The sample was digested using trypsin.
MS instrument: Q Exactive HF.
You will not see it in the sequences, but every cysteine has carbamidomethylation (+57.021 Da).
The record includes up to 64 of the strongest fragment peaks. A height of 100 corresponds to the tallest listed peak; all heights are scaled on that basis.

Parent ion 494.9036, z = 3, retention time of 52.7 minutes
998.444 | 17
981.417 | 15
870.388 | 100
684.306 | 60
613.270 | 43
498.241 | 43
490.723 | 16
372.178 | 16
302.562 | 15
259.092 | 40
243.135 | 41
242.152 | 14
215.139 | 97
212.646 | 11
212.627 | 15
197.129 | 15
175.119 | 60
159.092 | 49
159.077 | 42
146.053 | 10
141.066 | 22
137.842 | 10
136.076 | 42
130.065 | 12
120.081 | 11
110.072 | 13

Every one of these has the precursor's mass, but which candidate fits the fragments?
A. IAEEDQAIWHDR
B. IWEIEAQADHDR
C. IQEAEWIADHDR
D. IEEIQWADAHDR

Choice D (IEEIQWADAHDR). Series b and y, matched ions: 1 for A, 2 for B, 3 for C and 8 for D.

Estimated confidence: very strong, 99%
Ion assignments: 110.07 is immonium H, 159.09 is immonium W, 175.12 is y1, 215.14 is a2, 242.15 is int(IQ), 243.14 is b2, 259.09 is int(EE), 372.18 is b3, 490.72 is y8-H2O^2+, 498.24 is y4, 613.27 is y5, 684.31 is y6, 870.39 is y7, 981.42 is y8-NH3, 998.44 is y8